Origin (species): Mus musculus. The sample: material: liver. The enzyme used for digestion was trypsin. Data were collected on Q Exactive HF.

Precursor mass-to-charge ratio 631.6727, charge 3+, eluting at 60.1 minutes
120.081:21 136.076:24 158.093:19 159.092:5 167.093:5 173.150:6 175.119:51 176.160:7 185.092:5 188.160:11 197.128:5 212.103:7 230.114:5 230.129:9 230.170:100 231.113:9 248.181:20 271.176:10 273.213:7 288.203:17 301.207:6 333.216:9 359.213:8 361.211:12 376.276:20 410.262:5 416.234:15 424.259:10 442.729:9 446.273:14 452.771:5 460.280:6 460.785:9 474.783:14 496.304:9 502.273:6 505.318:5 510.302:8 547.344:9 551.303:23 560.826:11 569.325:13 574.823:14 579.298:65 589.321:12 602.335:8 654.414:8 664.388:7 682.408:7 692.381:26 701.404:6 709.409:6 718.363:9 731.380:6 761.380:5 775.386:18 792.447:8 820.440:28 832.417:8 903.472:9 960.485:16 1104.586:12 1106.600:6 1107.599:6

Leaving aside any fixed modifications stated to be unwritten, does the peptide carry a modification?
Yes, modified as follows: a TMT 6/10/11-plex tag on the N-terminus.

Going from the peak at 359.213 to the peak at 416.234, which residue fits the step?
The residue mass of glycine (G) is 57.021, which matches the gap of 57.021.

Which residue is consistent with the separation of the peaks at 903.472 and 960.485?
The residue matching the gap of 57.013 is glycine (G), residue mass 57.021.

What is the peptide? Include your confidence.
1. (+229.16)-EGYLQIGATTQQAQR [secure, 99%]

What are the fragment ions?
230.170 is intact tag, 579.298 is b3, 175.119 is y1, 820.440 is b5, 692.381 is b4, 136.076 is imm(Y), 551.303 is a3, 158.093 is y1-NH3, 960.485 is y9, 416.234 is b2, 903.472 is y8, 359.213 is b1, 792.447 is a5, 664.388 is a4, 212.103 is int. GAT-H2O, 731.380 is y6, 502.273 is y4, 230.114 is int. GAT